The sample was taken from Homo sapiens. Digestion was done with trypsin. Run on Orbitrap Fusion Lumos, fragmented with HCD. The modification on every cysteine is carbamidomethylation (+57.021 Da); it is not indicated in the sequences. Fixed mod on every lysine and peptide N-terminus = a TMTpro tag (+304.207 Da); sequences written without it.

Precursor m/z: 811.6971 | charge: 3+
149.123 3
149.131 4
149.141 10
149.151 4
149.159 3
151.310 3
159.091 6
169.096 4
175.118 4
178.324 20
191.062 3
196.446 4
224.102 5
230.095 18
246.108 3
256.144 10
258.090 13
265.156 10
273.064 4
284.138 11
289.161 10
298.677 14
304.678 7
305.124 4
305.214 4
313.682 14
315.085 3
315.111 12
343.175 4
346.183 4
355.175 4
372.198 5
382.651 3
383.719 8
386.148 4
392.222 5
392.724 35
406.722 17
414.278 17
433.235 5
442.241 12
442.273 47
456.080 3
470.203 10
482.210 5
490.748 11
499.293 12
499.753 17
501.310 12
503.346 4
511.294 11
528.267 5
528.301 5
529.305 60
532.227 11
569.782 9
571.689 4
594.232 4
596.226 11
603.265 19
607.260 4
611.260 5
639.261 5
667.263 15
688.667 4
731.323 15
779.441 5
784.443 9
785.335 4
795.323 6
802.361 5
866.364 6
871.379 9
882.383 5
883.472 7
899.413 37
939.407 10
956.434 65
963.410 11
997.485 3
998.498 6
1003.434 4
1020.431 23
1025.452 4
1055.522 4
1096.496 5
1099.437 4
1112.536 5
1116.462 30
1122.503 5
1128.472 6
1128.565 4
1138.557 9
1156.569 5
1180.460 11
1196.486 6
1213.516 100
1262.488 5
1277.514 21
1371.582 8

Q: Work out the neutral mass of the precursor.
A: 2432.069 Da, i.e. (m/z − 1.00728) × 3.

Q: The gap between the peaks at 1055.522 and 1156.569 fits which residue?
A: The interval measures 101.047 and matches threonine (T), residue mass 101.048.

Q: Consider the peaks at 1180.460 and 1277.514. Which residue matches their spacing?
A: The gap comes to 97.054. The residue that fits is proline (P), residue mass 97.053.

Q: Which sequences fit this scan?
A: HSPWADGTPCGPAQACM(+15.99)GGR
Match confidence: 99%

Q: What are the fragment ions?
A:
175.118  y1 +R
289.161  y3 +GG
596.226  y5 +CM(+15.99)
667.263  y6 +A
795.323  y7 +Q
866.364  y8 +A
963.410  y9 +P
482.210  y9++
1020.431  y10 +G
1180.460  y11 +C
1277.514  y12 +P
639.261  y12++
442.273  b1 +H
529.305  b2 +S
265.156  b2++
313.682  b3++ +P
406.722  b4++ +W
883.472  b5 +A
442.241  b5++
998.498  b6 +D
499.753  b6++
1055.522  b7 +G
528.267  b7++
1156.569  b8 +T
372.198  y4-CH4SO
532.227  y5-CH4SO
603.265  y6-CH4SO
731.323  y7-CH4SO
802.361  y8-CH4SO
899.413  y9-CH4SO
956.434  y10-CH4SO
1116.462  y11-CH4SO
1213.516  y12-CH4SO
607.260  y12-CH4SO++
1371.582  y14-CH4SO
511.294  b2-H2O
304.678  b3-H2O++
433.235  b5-H2O++
490.748  b6-H2O++
1138.557  b8-H2O
569.782  b8-H2O++
414.278  a1
501.310  a2
315.111  internal-PCG
355.175  internal-PWA
386.148  internal-CGPA
470.203  internal-PWAD
611.260  internal-PCGPAQ
159.091  imm. W
305.214  tag ion

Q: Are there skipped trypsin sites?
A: No missed sites.